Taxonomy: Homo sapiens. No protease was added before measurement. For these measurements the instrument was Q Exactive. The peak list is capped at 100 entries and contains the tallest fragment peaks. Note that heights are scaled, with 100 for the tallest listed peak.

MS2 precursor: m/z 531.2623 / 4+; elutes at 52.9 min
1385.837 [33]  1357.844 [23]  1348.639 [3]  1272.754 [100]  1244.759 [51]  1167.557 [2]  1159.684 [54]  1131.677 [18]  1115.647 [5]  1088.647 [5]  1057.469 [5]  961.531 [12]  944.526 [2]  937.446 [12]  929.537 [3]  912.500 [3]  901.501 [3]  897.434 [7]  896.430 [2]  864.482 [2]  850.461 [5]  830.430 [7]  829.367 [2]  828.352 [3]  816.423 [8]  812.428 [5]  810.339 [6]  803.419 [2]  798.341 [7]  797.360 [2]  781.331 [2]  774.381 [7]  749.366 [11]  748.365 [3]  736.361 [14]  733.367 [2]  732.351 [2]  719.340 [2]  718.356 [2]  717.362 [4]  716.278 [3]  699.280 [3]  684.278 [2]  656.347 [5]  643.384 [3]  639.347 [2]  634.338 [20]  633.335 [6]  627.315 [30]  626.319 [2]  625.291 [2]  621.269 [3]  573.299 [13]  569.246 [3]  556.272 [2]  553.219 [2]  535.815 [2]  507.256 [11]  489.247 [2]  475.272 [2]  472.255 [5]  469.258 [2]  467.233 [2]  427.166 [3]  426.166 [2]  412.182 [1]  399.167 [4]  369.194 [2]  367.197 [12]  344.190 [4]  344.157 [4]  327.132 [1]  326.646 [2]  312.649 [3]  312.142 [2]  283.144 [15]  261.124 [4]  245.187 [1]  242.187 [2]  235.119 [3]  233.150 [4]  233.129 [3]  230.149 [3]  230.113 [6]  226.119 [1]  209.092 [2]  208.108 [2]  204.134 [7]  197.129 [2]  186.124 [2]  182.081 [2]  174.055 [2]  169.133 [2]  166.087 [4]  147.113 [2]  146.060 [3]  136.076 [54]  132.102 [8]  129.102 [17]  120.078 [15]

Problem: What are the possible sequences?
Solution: YPHNGM(+15.99)IDLKYFPYYGK
Estimated confidence: near certain, 99%

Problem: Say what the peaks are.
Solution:
mz,ion
129.102,y1-H2O
136.076,Y immonium
147.113,y1
186.124,y2-H2O
204.134,y2
233.129,a2
261.124,b2
367.197,y3
569.246,b5
627.315,y5
716.278,b6
748.365,b12²⁺
774.381,y6
829.367,b7
937.446,y7
1057.469,b9
1167.557,b10-H2O
1348.639,b11

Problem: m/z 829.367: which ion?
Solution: m/z 829.367 corresponds to b7, i.e. the first 7 residues (YPHNGMI), charge 1+.